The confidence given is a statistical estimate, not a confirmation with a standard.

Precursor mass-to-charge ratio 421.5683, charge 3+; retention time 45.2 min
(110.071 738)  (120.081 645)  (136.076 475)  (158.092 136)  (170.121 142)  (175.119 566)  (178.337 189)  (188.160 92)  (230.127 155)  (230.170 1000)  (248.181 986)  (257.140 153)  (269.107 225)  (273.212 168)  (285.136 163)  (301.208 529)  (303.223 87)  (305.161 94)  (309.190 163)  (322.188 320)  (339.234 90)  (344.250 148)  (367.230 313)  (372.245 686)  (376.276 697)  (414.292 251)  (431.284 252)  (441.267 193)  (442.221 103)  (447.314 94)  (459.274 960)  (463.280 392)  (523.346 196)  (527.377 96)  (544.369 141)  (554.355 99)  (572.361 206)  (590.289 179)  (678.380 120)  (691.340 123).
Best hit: (+229.16)-AASLTMHFR - near certain
Modified residues: a TMT 6/10/11-plex tag on the N-terminus
Molecular formula: C53[13C]4H92N15[15N]O14S
Precursor mass error: +2.1 ppm
Explained intensity: 65%
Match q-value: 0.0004
Organism: Homo sapiens
Neutral mass: 1261.683 Da
Marked peaks:
y1: 175.12
y2: 322.19
y3++: 230.13
y4: 590.29
y5: 691.34
b1: 301.21
b2: 372.25
b3: 459.27
b4: 572.36
y1-NH3: 158.09
y2-NH3: 305.16
y3-NH3: 442.22
b3-H2O: 441.27
b4-H2O: 554.36
a1: 273.21
a2: 344.25
a3: 431.28
a4: 544.37
internal-HF-CO: 257.14
internal-MH: 269.11
internal-HF: 285.14
H immonium: 110.07
F immonium: 120.08
whole tag: 230.17

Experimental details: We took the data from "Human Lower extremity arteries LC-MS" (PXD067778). The sample is from Homo sapiens. Sample details: material: lower extremity artery. Digestion: trypsin. Run on TripleTOF 5600, fragmented with HCD.